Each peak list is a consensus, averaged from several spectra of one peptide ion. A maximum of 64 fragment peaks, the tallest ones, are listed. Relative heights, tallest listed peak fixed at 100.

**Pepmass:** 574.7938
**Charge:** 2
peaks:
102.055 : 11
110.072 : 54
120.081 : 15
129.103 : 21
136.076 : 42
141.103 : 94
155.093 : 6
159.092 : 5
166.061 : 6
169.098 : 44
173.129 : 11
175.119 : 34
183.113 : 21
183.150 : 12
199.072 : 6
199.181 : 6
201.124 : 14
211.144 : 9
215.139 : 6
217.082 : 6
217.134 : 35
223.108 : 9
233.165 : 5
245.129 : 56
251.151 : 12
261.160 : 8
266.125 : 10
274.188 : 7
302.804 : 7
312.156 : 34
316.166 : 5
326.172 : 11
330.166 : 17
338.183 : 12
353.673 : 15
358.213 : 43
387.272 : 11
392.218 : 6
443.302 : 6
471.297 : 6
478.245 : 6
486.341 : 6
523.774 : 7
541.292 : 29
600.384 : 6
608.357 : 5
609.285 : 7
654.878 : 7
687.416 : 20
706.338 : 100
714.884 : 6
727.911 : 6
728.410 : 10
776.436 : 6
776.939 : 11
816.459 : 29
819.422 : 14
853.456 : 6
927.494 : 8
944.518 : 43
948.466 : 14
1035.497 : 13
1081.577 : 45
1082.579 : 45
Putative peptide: LSELPMMTAR
How sure: 0.99
Mods: none
Calculated mass: 1147.5730 Da
Explained intensity: 26%
Backbone bonds with an ion: 7 of 9
Residues the ladder does not order: M7-A9
Ions assigned: 706.338 is y6 | 312.156 is b3-H2O | 175.119 is y1 | 183.113 is b2-H2O | 330.166 is b3 | 353.673 is y6^2+ | 201.124 is b2 | 948.466 is y8 | 819.422 is y7 | 1035.497 is y9 | 102.055 is imm(E) | 173.129 is a2 | 609.285 is y5 | 478.245 is y4

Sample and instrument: Sampled organism(s): Escherichia coli. Fragmented using HCD.